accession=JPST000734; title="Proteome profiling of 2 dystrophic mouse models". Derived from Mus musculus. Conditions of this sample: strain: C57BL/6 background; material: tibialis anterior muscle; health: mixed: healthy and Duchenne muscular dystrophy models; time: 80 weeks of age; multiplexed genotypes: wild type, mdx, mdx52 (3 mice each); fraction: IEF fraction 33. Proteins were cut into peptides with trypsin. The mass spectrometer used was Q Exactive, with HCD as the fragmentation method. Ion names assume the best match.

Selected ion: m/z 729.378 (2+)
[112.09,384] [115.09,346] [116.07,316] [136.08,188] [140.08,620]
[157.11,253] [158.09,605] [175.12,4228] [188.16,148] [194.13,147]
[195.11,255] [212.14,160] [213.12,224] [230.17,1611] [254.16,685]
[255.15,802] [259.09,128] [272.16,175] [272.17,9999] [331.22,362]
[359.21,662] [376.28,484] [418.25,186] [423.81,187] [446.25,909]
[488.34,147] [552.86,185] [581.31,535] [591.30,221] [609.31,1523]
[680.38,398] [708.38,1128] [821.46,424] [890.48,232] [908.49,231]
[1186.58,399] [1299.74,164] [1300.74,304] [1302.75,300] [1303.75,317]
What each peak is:
175.12,y1 +R
272.17,y2 +P
359.21,b1 +(tmt)-E
446.25,b2 +S
609.31,b3 +Y
708.38,b4 +V
821.46,b5 +L
908.49,b6 +S
1186.58,b8 +YD
157.11,y1-H2O
158.09,y1-NH3
254.16,y2-H2O
255.15,y2-NH3
591.30,b3-H2O
890.48,b6-H2O
331.22,a1
418.25,a2
581.31,a3
680.38,a4
112.09,immonium R-NH3
136.08,immonium Y
230.17,tag ion
Top hit: (tmt)-ESYVLSYDPR - 99%
Modifications: a TMT 6/10/11-plex tag on the N-terminus
Formula: C63[13C]4H101N14[15N]O21
Theoretical neutral mass: 1456.7401 Da
Intensity explained: 85%
Cleavages seen: 8 of 9
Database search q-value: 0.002
Source protein: Endonuclease G, mitochondrial (Endog, O08600)
Location: 76-85
Precursor neutral mass: 1456.741 Da